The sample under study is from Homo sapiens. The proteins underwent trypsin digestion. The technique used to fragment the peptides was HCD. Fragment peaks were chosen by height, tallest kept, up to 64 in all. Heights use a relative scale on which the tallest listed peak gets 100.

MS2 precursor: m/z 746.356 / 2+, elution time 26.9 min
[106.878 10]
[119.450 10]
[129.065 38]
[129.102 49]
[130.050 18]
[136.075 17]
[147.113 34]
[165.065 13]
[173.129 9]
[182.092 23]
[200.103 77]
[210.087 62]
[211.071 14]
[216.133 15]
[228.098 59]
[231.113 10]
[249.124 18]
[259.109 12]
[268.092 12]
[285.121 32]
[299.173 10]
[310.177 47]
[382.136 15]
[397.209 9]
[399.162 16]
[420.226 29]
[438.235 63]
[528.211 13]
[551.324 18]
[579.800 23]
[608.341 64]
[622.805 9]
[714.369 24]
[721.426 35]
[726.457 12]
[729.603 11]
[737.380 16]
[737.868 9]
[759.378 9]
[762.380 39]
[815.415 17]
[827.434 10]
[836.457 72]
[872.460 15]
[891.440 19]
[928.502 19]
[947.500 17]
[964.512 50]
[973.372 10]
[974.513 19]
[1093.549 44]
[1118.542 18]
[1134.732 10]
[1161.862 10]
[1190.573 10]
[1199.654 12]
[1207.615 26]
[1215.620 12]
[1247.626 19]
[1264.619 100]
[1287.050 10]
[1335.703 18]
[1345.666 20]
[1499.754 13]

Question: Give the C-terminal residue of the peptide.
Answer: K = lysine.

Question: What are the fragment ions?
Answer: 147.113 (y1), 310.177 (y2), 438.235 (y3), 551.324 (y4), 608.341 (y5), 721.426 (y6), 836.457 (y7), 964.512 (y8), 1093.549 (y9), 1207.615 (y10), 1264.619 (y11), 228.098 (b2), 285.121 (b3), 399.162 (b4), 528.211 (b5), 129.102 (y1-H2O), 420.226 (y3-H2O), 1190.573 (y10-NH3), 210.087 (b2-H2O), 211.071 (b2-NH3), 268.092 (b3-NH3), 382.136 (b4-NH3), 129.065 (a1), 200.103 (a2), 299.173 (internal-GIQ), 136.075 (imm(Y))

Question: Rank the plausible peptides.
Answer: {"(ac)-NAGNEQDLGIQYK": "confident, 99%"}

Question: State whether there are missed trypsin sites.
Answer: No, none.

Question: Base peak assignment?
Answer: The annotation at m/z 1264.619 is y11, which stands for the last 11 residues (GNEQDLGIQYK), charge 1+.

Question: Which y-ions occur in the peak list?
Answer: y1, y2, y3, y4, y5, y6, y7, y8, y9, y10 and y11.

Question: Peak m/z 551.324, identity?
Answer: The signal at m/z 551.324 corresponds to y4, namely the last 4 residues (IQYK), charge 1+.